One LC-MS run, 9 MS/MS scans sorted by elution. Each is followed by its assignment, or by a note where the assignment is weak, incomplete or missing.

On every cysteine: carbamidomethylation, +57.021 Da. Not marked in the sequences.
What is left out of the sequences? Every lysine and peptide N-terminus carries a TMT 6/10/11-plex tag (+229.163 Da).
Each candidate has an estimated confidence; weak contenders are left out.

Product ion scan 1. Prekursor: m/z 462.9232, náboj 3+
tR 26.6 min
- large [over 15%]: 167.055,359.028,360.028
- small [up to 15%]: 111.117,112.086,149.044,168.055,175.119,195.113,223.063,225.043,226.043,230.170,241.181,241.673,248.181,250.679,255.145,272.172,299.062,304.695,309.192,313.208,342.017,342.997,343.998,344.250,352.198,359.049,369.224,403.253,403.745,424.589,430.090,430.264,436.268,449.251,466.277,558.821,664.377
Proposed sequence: RRT(+79.97)PTPPPR - 0.98
Error: -1.3 ppm; Matched intensity: 21%; Bond coverage: 5 of 8; Protein's organism: Homo sapiens; Order not shown by the fragments: R1-T3, P4-T5
Fragment annotation: 112.086 -> imm. R-NH3; 175.119 -> y1+; 230.170 -> cleaved tag; 255.145 -> y2-NH3+; 272.172 -> y2+; 313.208 -> b3-H3PO4++; 352.198 -> y3-NH3+; 369.224 -> y3+; 430.264 -> precursor-H3PO4+++; 449.251 -> y4-NH3+; 466.277 -> y4+; 664.377 -> y6+

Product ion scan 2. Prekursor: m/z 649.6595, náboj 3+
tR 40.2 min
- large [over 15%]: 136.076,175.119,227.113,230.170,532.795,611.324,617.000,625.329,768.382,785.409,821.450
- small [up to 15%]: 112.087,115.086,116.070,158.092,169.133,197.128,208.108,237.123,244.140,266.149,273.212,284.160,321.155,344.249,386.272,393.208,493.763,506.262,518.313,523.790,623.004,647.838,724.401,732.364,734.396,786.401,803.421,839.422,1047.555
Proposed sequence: RNS(+79.97)TDSRPVSVTYR - 0.65; RNST(+79.97)DSRPVSVTYR - 0.20
Positional isomers that this scan does not fully resolve.
Protein's organism: Homo sapiens
Fragment annotation (top candidate): 112.087 -> imm. R-NH3; 136.076 -> imm. Y; 158.092 -> y1-NH3+; 169.133 -> internal PV-CO; 175.119 -> y1+; 197.128 -> internal PV; 230.170 -> cleaved tag; 244.140 -> internal SR; 266.149 -> internal PVS-H2O; 284.160 -> internal PVS; 321.155 -> y2-NH3+; 386.272 -> b1+; 393.208 -> b5-H3PO4++; 523.790 -> y9-H2O++; 532.795 -> y9++; 617.000 -> precursor-H3PO4+++; 625.329 -> y5+; 724.401 -> y6+; 732.364 -> y13-H3PO4++; 785.409 -> b5-H3PO4+; 821.450 -> y7+; 1047.555 -> y9-NH3+

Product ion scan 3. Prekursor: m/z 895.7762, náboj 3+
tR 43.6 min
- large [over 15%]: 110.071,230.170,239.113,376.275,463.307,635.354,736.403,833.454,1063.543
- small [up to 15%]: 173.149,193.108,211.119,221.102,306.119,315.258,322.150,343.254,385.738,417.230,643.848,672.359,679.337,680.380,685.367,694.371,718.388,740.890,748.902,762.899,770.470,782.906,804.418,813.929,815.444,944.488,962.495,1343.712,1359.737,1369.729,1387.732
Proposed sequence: LTRTS(+79.97)GETTQTHTEPTGDSK - 0.50; LT(+79.97)RTSGETTQTHTEPTGDSK - 0.20; LTRT(+79.97)SGETTQTHTEPTGDSK - 0.15
Positional isomers that this scan does not fully resolve.
Protein's organism: Homo sapiens
Fragment annotation (top candidate): 110.071 -> imm. H; 211.119 -> internal TH-CO; 221.102 -> internal TH-H2O; 230.170 -> cleaved tag; 239.113 -> internal TH; 315.258 -> a1+; 343.254 -> b1+; 376.275 -> y1+; 385.738 -> b5-H3PO4++; 417.230 -> y6++; 463.307 -> y2+; 635.354 -> y4+; 643.848 -> b10-H3PO4++; 694.371 -> b11-H3PO4++; 718.388 -> y5-H2O+; 736.403 -> y5+; 762.899 -> b12-H3PO4++; 770.470 -> b5-H3PO4+; 815.444 -> y6-H2O+; 833.454 -> y6+; 944.488 -> y7-H2O+; 962.495 -> y7+; 1063.543 -> y8+; 1387.732 -> b11-H3PO4+

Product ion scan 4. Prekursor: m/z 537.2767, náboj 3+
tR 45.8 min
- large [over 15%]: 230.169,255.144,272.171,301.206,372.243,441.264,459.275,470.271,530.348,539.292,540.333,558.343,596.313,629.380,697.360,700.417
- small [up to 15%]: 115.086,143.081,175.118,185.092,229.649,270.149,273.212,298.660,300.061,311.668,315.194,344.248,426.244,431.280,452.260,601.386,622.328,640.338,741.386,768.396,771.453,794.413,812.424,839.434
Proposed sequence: AASVAAATTS(+79.97)PTPR - 0.98
Error: +0.5 ppm; Matched intensity: 84%; Bond coverage: 10 of 13; Protein's organism: Homo sapiens; Order not shown by the fragments: T8-S10, P11-T12
Fragment annotation: 115.086 -> internal AA-CO; 143.081 -> internal AA; 175.118 -> y1+; 230.169 -> cleaved tag; 255.144 -> y2-NH3+; 270.149 -> y5-H3PO4++; 272.171 -> y2+; 273.212 -> a1+; 301.206 -> b1+; 344.248 -> a2+; 372.243 -> b2+; 431.280 -> a3+; 441.264 -> b3-H2O+; 452.260 -> y4-H2O+; 459.275 -> b3+; 470.271 -> y4+; 530.348 -> a4+; 539.292 -> y5-H3PO4+; 540.333 -> b4-H2O+; 558.343 -> b4+; 601.386 -> a5+; 629.380 -> b5+; 640.338 -> y6-H3PO4+; 700.417 -> b6+; 741.386 -> y7-H3PO4+; 771.453 -> b7+; 812.424 -> y8-H3PO4+

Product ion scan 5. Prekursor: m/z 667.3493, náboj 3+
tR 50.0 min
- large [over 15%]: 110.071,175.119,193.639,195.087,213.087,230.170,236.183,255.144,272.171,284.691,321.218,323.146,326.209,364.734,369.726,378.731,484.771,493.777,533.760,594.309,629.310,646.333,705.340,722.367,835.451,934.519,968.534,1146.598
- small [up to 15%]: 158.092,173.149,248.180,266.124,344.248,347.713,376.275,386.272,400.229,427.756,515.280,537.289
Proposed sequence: RLS(+79.97)TSPDVIQGHQPR - 0.95
Error: +2.9 ppm; Matched intensity: 75%; Bond coverage: 10 of 14; Protein's organism: Homo sapiens; Order not shown by the fragments: L2-S5, P6-D7
Fragment annotation: 110.071 -> imm. H; 158.092 -> y1-NH3+; 175.119 -> y1+; 193.639 -> b1++; 195.087 -> internal GH; 213.087 -> internal PD; 230.170 -> cleaved tag; 255.144 -> y2-NH3+; 266.124 -> internal HQ; 272.171 -> y2+; 284.691 -> b3-H3PO4++; 323.146 -> internal QGH; 378.731 -> b5-H3PO4++; 386.272 -> b1+; 400.229 -> y3+; 484.771 -> b7-H3PO4++; 533.760 -> b7++; 537.289 -> y4+; 594.309 -> y5+; 705.340 -> y6-NH3+; 722.367 -> y6+; 835.451 -> y7+; 934.519 -> y8+; 968.534 -> b7-H3PO4+; 1146.598 -> y10+

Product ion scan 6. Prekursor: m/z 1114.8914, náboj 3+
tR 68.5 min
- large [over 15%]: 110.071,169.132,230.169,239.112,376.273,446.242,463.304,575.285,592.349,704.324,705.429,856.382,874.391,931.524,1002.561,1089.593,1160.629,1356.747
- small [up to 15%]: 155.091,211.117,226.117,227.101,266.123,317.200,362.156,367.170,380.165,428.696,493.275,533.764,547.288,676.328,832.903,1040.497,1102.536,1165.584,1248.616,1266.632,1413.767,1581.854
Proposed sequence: SEEETSPLVT(+79.97)HQNPAGPVASAPELESK - 0.60; SEEETS(+79.97)PLVTHQNPAGPVASAPELESK - 0.30; SEEET(+79.97)SPLVTHQNPAGPVASAPELESK - 0.10
Positional isomers that this scan does not fully resolve.
Protein's organism: Homo sapiens
Fragment annotation (top candidate): 110.071 -> imm. H; 226.117 -> internal PAG; 227.101 -> internal PE; 230.169 -> cleaved tag; 266.123 -> internal HQ; 317.200 -> b1+; 376.273 -> y1+; 380.165 -> internal HQN; 446.242 -> b2+; 463.304 -> y2+; 493.275 -> y7-NH3++; 547.288 -> a3+; 575.285 -> b3+; 592.349 -> y3+; 676.328 -> a4+; 704.324 -> b4+; 705.429 -> y4+; 874.391 -> b6-H2O+; 931.524 -> y6+; 1002.561 -> y7+; 1089.593 -> y8+; 1102.536 -> b8+; 1160.629 -> y9+; 1356.747 -> y11+; 1413.767 -> y12+; 1581.854 -> y14+

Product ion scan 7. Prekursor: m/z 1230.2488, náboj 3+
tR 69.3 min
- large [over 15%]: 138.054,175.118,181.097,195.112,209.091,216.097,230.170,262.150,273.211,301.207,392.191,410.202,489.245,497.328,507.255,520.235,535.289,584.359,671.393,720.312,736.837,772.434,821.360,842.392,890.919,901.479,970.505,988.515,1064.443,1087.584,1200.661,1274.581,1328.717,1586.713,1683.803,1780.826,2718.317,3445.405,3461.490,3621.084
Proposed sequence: APVSSTESVIQSNTPT(+79.97)PPPSQPLNETAEEESR - 0.60; APVSSTESVIQSNT(+79.97)PTPPPSQPLNETAEEESR - 0.30; APVSSTESVIQS(+79.97)NTPTPPPSQPLNETAEEESR - 0.05
Positional isomers that this scan does not fully resolve.
Protein's organism: Homo sapiens
Fragment annotation (top candidate): 175.118 -> y1+; 195.112 -> internal PP; 216.097 -> internal QS; 230.170 -> cleaved tag; 262.150 -> y2+; 273.211 -> a1+; 301.207 -> b1+; 410.202 -> internal PPSQ; 497.328 -> b3+; 507.255 -> internal PPPSQ; 520.235 -> y4+; 584.359 -> b4+; 671.393 -> b5+; 720.312 -> y6+; 772.434 -> b6+; 821.360 -> y7+; 842.392 -> y15++; 890.919 -> y16++; 901.479 -> b7+; 970.505 -> b8-H2O+; 988.515 -> b8+; 1064.443 -> y9+; 1087.584 -> b9+; 1200.661 -> b10+; 1274.581 -> y11+; 1328.717 -> b11+; 1586.713 -> y14+; 1780.826 -> y16+

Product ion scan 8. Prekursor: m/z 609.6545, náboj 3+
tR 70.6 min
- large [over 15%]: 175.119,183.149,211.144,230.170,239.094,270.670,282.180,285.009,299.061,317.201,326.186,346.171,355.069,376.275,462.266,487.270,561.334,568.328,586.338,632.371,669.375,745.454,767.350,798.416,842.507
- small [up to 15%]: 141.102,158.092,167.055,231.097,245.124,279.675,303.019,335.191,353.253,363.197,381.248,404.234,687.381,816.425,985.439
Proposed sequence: SST(+79.97)VTEAPIAVVTSR - 0.90
Error: +1.5 ppm; Matched intensity: 71%; Bond coverage: 9 of 14; Protein's organism: Homo sapiens; Order not shown by the fragments: T3-A7, T13-S14
Fragment annotation: 158.092 -> y1-NH3+; 175.119 -> y1+; 183.149 -> internal PI-CO; 211.144 -> internal PI; 230.170 -> cleaved tag; 231.097 -> internal TE; 245.124 -> y2-NH3+; 282.180 -> internal API; 317.201 -> b1+; 346.171 -> y3-NH3+; 363.197 -> y3+; 381.248 -> internal PIAV; 404.234 -> b2+; 462.266 -> y4+; 487.270 -> b3-H3PO4+; 561.334 -> y5+; 586.338 -> b4-H3PO4+; 632.371 -> y6+; 687.381 -> b5-H3PO4+; 745.454 -> y7+; 767.350 -> b5-H2O+; 816.425 -> b6-H3PO4+; 842.507 -> y8+; 985.439 -> b7+

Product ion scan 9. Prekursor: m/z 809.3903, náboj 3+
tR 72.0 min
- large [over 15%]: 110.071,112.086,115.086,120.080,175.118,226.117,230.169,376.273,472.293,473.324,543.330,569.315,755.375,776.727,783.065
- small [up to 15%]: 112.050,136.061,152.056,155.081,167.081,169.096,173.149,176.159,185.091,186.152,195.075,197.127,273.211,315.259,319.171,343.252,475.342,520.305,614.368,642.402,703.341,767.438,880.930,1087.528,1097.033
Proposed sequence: LEAVTARS(+79.97)FEEEGEHLGSR - 0.60; LEAVT(+79.97)ARSFEEEGEHLGSR - 0.35
Positional isomers that this scan does not fully resolve.
Protein's organism: Homo sapiens
Fragment annotation (top candidate): 110.071 -> imm. H; 112.086 -> imm. R-NH3; 120.080 -> imm. F; 175.118 -> y1+; 230.169 -> cleaved tag; 315.259 -> a1+; 319.171 -> y3+; 343.252 -> b1+; 472.293 -> b2+; 520.305 -> b8-H3PO4++; 543.330 -> b3+; 569.315 -> y5+; 642.402 -> b4+; 755.375 -> y7+; 776.727 -> precursor-H3PO4+++

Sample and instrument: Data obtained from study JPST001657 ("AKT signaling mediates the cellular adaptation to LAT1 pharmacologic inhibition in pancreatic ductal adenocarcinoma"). This sample is of Homo sapiens origin. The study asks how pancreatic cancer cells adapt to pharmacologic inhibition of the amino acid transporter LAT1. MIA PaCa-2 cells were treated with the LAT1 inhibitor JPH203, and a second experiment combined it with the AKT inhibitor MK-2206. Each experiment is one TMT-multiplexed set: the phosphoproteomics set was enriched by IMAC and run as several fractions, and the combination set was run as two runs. Cell lysates digested, labelled with tandem mass tags, phosphopeptides enriched by immobilized metal affinity chromatography (stepwise elution fractions); LC-MS/MS on a Q Exactive with MS2-based TMT quantitation. Protease for the digest: trypsin. Note that the instrument was Q Exactive.